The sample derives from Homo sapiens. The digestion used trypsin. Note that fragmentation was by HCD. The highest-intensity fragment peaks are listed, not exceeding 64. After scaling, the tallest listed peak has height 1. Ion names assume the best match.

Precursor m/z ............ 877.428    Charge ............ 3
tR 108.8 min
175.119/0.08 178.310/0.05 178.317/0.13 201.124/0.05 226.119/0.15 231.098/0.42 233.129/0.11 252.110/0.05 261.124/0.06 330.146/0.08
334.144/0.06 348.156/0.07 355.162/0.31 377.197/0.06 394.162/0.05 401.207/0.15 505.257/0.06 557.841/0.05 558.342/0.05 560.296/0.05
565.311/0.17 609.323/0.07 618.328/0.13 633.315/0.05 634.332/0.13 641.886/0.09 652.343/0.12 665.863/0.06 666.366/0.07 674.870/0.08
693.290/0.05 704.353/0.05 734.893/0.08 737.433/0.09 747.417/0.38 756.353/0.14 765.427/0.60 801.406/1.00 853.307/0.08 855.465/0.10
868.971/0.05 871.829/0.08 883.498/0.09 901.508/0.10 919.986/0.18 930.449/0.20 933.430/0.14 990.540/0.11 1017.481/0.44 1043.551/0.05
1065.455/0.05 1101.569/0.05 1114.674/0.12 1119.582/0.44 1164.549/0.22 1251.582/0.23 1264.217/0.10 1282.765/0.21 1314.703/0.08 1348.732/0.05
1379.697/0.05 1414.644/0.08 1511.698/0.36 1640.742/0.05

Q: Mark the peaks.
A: 175.119 is y1, 377.197 is y3, 505.257 is y4, 633.315 is y5, 704.353 is y6, 801.406 is y7, 401.207 is y7^2, 930.449 is y8, 1017.481 is y9, 1164.549 is y10, 1251.582 is y11, 1414.644 is y12, 1511.698 is y13, 756.353 is y13^2, 1640.742 is y14, 933.430 is y16^2, 252.110 is b2, 565.311 is b5, 652.343 is b6, 765.427 is b7, 990.540 is b9, 1119.582 is b10, 560.296 is b10^2, 1379.697 is b12, 634.332 is b6-H2O, 747.417 is b7-H2O, 1101.569 is b10-H2O, 737.433 is a7, 201.124 is internal SL, 226.119 is internal PQ, 233.129 is internal PY-CO, 261.124 is internal PY, 330.146 is internal PYS-H2O, 348.156 is internal PYS, 355.162 is internal PQE

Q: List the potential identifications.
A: HNSLLSLPQEPYSFSEPAQQAMR (99%)